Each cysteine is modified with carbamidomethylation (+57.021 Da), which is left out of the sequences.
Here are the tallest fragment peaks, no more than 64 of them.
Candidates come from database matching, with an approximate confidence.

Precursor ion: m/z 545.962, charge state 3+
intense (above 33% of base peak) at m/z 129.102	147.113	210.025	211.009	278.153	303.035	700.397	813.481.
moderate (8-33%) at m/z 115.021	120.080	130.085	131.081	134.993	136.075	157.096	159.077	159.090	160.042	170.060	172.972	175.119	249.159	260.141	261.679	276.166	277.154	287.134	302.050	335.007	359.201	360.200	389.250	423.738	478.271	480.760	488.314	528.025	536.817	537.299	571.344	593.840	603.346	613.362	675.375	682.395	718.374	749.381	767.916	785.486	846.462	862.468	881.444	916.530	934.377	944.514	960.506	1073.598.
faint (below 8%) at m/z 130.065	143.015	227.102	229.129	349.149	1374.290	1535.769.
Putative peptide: TGQYLLNKDDVLTR [secure, 99%]
Chemical formula: C71H118N20O24 | Monoisotopic mass: 1634.8628 Da | Intensity explained: 25% | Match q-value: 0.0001 | Neutral mass: 1634.864 Da
Marked peaks: 175.12 is y1 +R, 276.17 is y2 +T, 389.25 is y3 +L, 488.31 is y4 +V, 603.35 is y5 +D, 718.37 is y6 +D, 846.46 is y7 +K, 423.74 is y7^2+, 960.51 is y8 +N, 480.76 is y8^2+, 1073.60 is y9 +L, 537.30 is y9^2+, 593.84 is y10^2+ +L, 675.38 is y11^2+ +Y, 767.92 is y13^2+ +GQ, 159.08 is b2 +TG, 287.13 is b3 +Q, 131.08 is a2, 349.15 is GQY internal, 136.08 is Y immonium

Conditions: Organisms in this study: Leishmania tarentolae and Trypanosoma cruzi cruzi. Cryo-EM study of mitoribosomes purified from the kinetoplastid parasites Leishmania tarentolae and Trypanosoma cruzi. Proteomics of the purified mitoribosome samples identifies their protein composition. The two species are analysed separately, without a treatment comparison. Enzyme: trypsin. The measurements were made on Q Exactive.